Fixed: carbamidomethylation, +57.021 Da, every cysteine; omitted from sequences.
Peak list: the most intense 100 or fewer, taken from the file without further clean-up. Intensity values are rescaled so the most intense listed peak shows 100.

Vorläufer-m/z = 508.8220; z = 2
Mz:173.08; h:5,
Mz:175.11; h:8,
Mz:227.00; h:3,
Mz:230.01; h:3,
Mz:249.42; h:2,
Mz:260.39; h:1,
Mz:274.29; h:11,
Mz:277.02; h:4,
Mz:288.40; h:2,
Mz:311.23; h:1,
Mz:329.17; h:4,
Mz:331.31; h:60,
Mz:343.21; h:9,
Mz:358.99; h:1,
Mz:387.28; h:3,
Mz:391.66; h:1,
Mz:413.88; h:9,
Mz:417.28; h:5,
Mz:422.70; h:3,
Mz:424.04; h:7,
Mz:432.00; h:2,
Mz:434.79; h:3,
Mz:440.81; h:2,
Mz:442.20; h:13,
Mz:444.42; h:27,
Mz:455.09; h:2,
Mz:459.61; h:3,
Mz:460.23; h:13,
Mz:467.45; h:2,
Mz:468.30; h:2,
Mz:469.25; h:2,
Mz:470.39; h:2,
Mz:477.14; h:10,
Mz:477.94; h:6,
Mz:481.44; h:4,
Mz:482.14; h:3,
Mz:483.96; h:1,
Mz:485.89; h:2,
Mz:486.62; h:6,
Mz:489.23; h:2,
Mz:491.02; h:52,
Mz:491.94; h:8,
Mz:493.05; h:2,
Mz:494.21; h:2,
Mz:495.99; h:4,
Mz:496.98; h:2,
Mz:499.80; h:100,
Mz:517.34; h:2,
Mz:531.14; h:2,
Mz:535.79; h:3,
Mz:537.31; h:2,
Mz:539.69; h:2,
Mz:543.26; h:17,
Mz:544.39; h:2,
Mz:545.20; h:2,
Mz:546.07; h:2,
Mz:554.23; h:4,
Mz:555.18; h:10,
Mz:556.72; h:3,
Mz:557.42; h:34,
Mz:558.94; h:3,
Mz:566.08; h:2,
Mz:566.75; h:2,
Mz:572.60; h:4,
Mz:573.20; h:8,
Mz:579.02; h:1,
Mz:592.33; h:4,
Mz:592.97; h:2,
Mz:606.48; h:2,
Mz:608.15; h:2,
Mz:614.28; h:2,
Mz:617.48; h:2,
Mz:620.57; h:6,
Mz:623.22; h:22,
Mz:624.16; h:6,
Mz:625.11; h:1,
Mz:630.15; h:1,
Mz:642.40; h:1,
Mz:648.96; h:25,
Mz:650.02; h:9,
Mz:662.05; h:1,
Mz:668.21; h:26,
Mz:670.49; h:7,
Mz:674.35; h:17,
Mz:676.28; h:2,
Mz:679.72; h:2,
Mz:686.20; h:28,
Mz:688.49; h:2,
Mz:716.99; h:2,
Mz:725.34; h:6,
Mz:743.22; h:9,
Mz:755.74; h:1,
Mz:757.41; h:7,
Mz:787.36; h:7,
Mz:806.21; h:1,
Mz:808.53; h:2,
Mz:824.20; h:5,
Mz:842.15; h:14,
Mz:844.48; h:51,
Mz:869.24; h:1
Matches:
  TASSLLLGVR, probability 99%
Modifications: none
Chemical formula: C44H81N13O14
Calculated monoisotopic mass: 1015.6026 Da
Precursor mass error: +26.4 ppm
Share of listed intensity explained: 51%
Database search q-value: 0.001
Precursor neutral mass: 1015.629 Da
Stretches of unproven order: T1-A2
Matched peaks:
mz,ion
173.08,b2
175.11,y1
274.29,y2
329.17,b4-H2O
331.31,y3
413.88,y8-H2O++
442.20,b5-H2O
444.42,y4
460.23,b5
499.80,prec-H2O++
555.18,b6-H2O
557.42,y5
573.20,b6
670.49,y6
686.20,b7
725.34,b8-H2O
743.22,b8
757.41,y7
844.48,y8

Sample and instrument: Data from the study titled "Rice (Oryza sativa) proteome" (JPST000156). The sample material stems from Oryza sativa. Conditions of this sample: material: undifferentiated cultured cells; extract: tryptic digest; fraction: SCX fraction 5. Proteins were subjected to digestion with trypsin. The experiment used LTQ Orbitrap as its mass spectrometer. Expect fragment mass errors of up to 0.5 m/z.